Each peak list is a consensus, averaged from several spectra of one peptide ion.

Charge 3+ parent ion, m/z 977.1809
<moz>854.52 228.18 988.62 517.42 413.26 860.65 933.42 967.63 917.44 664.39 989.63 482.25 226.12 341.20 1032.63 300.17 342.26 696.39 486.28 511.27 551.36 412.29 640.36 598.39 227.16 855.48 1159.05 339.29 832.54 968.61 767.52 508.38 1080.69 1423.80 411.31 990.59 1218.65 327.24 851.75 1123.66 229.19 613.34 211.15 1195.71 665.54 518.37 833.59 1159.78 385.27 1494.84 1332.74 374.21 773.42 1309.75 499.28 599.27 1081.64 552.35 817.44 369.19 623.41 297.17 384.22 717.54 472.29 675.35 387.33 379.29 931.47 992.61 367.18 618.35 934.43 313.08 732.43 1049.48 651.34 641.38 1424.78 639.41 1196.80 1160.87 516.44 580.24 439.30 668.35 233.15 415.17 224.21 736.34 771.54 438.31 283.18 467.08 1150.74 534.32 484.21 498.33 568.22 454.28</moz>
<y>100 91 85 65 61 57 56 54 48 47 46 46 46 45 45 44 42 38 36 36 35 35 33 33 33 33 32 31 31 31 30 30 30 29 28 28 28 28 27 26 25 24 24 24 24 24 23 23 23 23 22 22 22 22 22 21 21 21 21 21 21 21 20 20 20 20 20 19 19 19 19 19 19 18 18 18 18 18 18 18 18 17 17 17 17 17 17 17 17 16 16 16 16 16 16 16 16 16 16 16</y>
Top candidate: IIDALSPQGEVSPQANNDLLSAGMEL(+6)LK
Estimated confidence: secure
Runners-up: nothing close
Formula: C120[13C]6H211N33O44S | Source protein: Uncharacterized protein YidB (yidB, P09996) | Protein positions: 100-127 | Stretches of unproven order: I1-A4, L5-S6, P7-V11, P13-Q14, L26-K28
Matched peaks: 854.52 = y8, 413.26 = b4, 860.65 = y16^2, 967.63 = y9, 696.39 = y6, 598.39 = y11^2, 855.48 = y8 13C, 1159.05 = y22^2, 968.61 = y9 13C, 767.52 = y7, 508.38 = y4, 1080.69 = y10, 1423.80 = y13, 1123.66 = b11, 613.34 = b6, 1195.71 = y11, 385.27 = a4, 1494.84 = y14, 1309.75 = y12, 1081.64 = y10 13C, 384.22 = y7^2, 379.29 = y3, 1424.78 = y13 13C, 639.41 = y5, 1196.80 = y11 13C, 498.33 = a5

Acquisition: Taxon: Escherichia coli. The technique used to fragment the peptides was HCD. The fragment scans are low resolution (about ±0.5 m/z).